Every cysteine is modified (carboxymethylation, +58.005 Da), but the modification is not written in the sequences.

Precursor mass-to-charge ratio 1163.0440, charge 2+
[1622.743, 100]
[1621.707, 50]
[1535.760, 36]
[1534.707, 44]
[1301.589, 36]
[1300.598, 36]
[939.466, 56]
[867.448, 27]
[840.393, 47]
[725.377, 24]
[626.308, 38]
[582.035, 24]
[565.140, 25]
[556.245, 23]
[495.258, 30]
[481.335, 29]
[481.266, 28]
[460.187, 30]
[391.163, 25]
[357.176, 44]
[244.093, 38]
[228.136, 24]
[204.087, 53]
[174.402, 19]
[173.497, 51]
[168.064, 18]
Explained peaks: 495.26 [y(4)] | 626.31 [y(5) +M] | 725.38 [y(6) +V] | 840.39 [y(7) +D] | 939.47 [y(8) +V] | 1300.60 [y(11) +CTV] | 1534.71 [y(13) +SF] | 1621.71 [y(14) +S] | 228.14 [b(2) +IN] | 357.18 [b(3) +E] | 244.09 [int. NE] | 391.16 [int. NEF] | 460.19 [int. DVMN]
Ranked matches:
1. INEFSISSFCTVVDVMNFSK, 0.99
Modified residues: only the fixed ones; Theoretical neutral mass: 2324.0705 Da; Error: +1.3 ppm; Share of listed intensity explained: 51%; Cleavages seen: 10 of 19; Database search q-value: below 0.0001

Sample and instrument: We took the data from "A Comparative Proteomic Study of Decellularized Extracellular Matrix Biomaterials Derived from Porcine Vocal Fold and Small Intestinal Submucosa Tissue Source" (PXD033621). Sample species: Sus scrofa. Sample details: material: vocal fold; treatment: decellularized. The peptides result from digestion with trypsin. Acquisition was done on Orbitrap Fusion.